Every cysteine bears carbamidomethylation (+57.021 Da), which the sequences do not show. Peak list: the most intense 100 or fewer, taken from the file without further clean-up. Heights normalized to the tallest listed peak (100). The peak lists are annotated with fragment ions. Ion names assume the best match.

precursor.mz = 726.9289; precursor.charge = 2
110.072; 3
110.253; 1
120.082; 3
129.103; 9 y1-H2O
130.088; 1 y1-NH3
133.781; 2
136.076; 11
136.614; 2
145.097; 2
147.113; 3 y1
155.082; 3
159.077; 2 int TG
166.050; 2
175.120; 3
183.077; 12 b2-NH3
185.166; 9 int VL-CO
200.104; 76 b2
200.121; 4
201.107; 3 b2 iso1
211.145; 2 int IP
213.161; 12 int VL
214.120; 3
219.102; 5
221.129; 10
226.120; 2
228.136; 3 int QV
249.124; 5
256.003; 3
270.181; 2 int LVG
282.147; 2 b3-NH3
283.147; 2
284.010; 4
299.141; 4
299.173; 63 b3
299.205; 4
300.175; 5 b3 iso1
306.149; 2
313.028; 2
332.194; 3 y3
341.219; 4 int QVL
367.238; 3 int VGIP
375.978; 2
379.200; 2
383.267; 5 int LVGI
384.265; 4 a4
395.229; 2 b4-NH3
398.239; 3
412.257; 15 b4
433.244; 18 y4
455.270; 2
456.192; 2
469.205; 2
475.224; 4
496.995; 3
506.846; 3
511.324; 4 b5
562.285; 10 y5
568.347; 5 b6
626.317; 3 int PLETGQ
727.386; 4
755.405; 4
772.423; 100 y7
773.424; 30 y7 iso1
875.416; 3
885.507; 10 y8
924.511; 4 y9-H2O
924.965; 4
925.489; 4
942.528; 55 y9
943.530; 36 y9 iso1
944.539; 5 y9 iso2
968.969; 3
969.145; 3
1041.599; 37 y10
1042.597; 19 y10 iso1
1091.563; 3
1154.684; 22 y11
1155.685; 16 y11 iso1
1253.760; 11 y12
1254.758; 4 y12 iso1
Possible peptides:
#1 AQVLVGIPLETGQK: near certain
Elemental formula: C65H113N17O20 | Calculated mass: 1451.8348 Da | Precursor error: +5.8 ppm | Bonds covered: 10 of 13 | Protein match: COP9 signalosome complex subunit 4 (COPS4, Q9BT78)

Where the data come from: organism=Homo sapiens. Precursors were fragmented using HCD.